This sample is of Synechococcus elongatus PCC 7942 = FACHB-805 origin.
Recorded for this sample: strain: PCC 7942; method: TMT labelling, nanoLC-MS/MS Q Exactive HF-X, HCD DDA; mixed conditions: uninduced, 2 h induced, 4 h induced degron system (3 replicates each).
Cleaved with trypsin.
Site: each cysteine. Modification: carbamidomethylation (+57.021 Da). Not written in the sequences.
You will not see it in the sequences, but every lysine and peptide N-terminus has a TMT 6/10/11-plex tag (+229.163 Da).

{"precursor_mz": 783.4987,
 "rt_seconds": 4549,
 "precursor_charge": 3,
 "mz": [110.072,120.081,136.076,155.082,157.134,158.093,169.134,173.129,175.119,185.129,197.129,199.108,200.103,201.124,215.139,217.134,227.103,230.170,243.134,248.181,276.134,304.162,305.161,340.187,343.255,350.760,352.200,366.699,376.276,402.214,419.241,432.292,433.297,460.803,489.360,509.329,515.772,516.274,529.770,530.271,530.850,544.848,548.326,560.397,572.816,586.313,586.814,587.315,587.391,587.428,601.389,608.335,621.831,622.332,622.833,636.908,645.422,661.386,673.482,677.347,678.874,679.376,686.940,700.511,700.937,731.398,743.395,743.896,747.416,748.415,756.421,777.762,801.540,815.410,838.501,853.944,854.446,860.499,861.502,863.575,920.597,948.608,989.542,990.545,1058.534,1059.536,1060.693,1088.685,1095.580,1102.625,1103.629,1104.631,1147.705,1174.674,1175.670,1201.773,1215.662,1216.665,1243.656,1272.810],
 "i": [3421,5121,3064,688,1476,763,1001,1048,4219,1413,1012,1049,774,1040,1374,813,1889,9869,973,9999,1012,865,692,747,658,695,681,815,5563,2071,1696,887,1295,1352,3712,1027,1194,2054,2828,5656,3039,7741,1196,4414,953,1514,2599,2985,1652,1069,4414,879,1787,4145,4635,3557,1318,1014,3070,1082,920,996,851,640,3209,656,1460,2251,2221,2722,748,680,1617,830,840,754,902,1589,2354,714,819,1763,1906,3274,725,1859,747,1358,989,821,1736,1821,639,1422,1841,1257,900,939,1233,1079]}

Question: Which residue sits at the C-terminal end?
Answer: Residue: lysine (K).

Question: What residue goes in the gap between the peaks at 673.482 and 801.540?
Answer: The difference is 128.058, which corresponds to glutamine (Q), residue mass 128.059.

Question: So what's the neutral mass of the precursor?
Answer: Mass (neutral) 2347.474 Da, computed as (m/z − 1.00728) × 3.

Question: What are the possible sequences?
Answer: KLYGPAIAQFQLALK
Assignment confidence: 99%

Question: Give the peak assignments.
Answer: 230.170 = cleaved tag | 544.848 = b6^2 | 376.276 = y1 | 120.081 = immonium F | 560.397 = y3 | 601.389 = b7^2 | 489.360 = y2 | 636.908 = b8^2 | 700.937 = b9^2 | 673.482 = y4 | 136.076 = immonium Y | 948.608 = y6 | 801.540 = y5 | 1088.685 = b6 | 460.803 = b4^2 | 1201.773 = b7 | 1272.810 = b8 | 587.428 = b1 | 509.329 = b5^2 | 432.292 = b3^2 | 838.501 = b11^2 | 920.597 = b4 | 1060.693 = a6 | 863.575 = b3 | 350.760 = b2^2 | 700.511 = b2 | 1147.705 = y8
Further peaks fit a co-eluting peptide: ERSETPELAIEISLQPFR [z=3] - 175.119 = y1 | 419.241 = y3 | 747.416 = y6 | 860.499 = y7 | 989.542 = y8 | 1058.534 = b7 | 1102.625 = y9